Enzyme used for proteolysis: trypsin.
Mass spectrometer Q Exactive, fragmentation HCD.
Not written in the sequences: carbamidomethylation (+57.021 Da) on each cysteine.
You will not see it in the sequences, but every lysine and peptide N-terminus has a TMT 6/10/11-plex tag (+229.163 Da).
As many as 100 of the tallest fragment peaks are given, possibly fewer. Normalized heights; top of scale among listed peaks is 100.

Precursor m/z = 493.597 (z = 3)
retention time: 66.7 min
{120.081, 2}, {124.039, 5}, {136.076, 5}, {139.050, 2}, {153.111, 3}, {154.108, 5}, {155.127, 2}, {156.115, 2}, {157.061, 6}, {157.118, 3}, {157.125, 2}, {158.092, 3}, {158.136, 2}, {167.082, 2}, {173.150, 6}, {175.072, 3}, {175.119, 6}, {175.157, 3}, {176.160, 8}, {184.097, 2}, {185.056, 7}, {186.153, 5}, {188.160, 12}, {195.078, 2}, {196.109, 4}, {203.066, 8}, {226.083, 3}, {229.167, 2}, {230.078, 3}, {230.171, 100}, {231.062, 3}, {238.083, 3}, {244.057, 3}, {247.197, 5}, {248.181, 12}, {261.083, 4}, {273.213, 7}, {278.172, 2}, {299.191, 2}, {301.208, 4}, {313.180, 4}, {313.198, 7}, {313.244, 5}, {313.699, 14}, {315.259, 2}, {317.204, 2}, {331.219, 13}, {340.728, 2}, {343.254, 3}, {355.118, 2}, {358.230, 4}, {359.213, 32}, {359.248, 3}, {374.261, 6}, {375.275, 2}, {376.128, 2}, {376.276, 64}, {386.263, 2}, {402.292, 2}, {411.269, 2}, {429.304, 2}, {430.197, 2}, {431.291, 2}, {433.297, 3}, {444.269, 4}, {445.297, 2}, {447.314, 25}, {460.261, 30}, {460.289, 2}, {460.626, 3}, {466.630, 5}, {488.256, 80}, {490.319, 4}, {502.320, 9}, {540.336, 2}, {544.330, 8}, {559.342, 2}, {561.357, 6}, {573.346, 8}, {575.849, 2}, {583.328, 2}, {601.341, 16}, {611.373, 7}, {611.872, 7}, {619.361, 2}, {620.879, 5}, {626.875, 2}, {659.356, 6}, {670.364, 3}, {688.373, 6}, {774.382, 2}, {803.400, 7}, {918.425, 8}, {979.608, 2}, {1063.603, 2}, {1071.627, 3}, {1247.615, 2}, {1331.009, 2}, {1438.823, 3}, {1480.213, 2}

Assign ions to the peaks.
376.276  y(1)
447.314  y(2)
561.357  y(3)
359.213  b(1)
488.256  b(2)
601.341  b(3)
688.373  b(4)
803.400  b(5)
918.425  b(6)
359.248  y(1)-NH3
429.304  y(2)-H2O
544.330  y(3)-NH3
659.356  y(4)-NH3
774.382  y(5)-NH3
583.328  b(3)-H2O
670.364  b(4)-H2O
331.219  a(1)
460.261  a(2)
573.346  a(3)
175.072  SD-CO internal
185.056  SD-H2O internal
203.066  SD internal
230.078  DN internal
231.062  DD internal
230.171  intact tag

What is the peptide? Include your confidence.
EEISDDNAK - 99%